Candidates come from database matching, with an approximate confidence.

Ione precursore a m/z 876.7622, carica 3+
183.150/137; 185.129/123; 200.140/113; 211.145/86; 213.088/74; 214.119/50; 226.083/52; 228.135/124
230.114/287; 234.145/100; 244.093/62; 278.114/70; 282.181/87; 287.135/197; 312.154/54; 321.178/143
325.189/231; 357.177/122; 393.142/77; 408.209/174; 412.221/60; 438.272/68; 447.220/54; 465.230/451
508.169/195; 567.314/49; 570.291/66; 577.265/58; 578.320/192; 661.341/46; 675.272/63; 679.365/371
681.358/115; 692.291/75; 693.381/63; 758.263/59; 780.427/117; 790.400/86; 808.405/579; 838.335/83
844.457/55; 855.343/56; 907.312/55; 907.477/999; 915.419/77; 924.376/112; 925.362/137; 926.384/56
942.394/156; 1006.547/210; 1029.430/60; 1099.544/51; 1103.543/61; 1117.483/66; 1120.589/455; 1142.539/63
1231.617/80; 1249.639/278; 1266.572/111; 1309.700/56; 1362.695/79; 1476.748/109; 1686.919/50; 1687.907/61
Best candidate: AIYNDDYSPINLENVVETLGSSSK
How sure: 99%
Alternatives: none
PTMs: none
Elemental formula: C114H178N28O43
Cleavages seen: 18 of 23
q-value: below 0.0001
Protein match: Homoserine dehydrogenase (FUG_LOCUS306119, A0A2H3GQH8)
Location: 48-71
Species: Gibberella zeae
Observed mass: 2627.265 Da
Stretches of unproven order: A1-I2, Y3-D5, P9-I10, S23-K24
Assignments:
y_2 +SK	234.145
y_3 +S	321.178
y_4 +S	408.209
y_5 +G	465.230
y_6 +L	578.320
y_7 +T	679.365
y_8 +E	808.405
y_9 +V	907.477
y_10 +V	1006.547
y_11 +N	1120.589
y_12 +E	1249.639
y_13 +L	1362.695
y_14 +N	1476.748
y_16 +PI	1686.919
b_2 +AI	185.129
b_5 +YND	577.265
b_6 +D	692.291
b_7 +Y	855.343
b_8 +S	942.394
b_11 +PIN	1266.572
y_5-H2O	447.220
y_7-H2O	661.341
y_8-H2O	790.400
y_11-NH3	1103.543
y_12-H2O	1231.617
b_6-NH3	675.272
b_7-NH3	838.335
b_8-H2O	924.376
b_8-NH3	925.362
int. PI-CO	183.150
int. IN-CO	200.140
int. PI	211.145
int. NV	214.119
int. EN-H2O	226.083
int. IN	228.135
int. EN	244.093
int. YN	278.114
int. PIN	325.189
int. NLE	357.177
int. YND	393.142
int. SPIN	412.221
int. PINL	438.272
int. YNDD	508.169
int. PINLE	567.314
int. PINLEN	681.358

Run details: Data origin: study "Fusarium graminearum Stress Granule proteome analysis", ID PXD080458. Organism of origin: Fusarium graminearum. Stress granule-enriched fraction separated by SDS-PAGE; bands excised and trypsin digested; EASY-nLC-1000 with PepMap C18, 90 min gradient; Q Exactive, positive mode, data-dependent top-10 HCD. Conditions of this sample: extract: stress granule-enriched fraction. Proteolytic enzyme: trypsin. Acquired on Q Exactive.